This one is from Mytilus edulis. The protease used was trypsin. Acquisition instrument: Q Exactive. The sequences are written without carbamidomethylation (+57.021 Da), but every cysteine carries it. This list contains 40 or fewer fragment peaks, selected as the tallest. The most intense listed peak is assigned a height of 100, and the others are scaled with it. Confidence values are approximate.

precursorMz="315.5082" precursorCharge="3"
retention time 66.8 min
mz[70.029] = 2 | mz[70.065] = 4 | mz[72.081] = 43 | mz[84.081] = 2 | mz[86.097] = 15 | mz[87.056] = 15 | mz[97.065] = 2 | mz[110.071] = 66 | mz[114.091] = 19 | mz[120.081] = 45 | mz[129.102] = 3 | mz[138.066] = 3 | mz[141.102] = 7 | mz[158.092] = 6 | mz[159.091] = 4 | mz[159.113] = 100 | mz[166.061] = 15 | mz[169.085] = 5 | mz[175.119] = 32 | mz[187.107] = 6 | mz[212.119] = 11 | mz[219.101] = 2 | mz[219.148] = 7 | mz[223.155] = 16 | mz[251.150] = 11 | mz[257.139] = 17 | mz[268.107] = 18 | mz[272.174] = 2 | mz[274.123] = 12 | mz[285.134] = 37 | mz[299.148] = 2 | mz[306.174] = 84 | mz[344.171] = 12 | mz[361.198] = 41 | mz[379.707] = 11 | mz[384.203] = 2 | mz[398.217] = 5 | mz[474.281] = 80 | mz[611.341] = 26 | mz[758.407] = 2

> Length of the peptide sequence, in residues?
Its length is 7 residues.

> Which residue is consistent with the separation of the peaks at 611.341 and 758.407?
gap=147.066; residue=phenylalanine (F); residue mass=147.068

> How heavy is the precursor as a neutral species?
Applying (m/z − 1.00728) × 3 yields 943.503 Da.

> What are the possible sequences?
SVFHIWR (very high, 99%)

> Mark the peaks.
  72.081 imm V
  86.097 imm L/I
  110.071 imm H
  120.081 imm F
  158.092 y1-17
  159.091 imm W
  159.113 a2
  175.119 y1
  187.107 b2
  223.155 HI-28 internal
  251.150 HI internal
  257.139 FH-28 internal
  285.134 FH internal
  306.174 y4(2+)
  344.171 y2-17
  361.198 y2
  379.707 y5(2+)
  384.203 VFH internal
  398.217 FHI internal
  474.281 y3
  611.341 y4
  758.407 y5

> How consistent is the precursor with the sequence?
Theoretical m/z = 315.5082, thus error = -0.1 ppm.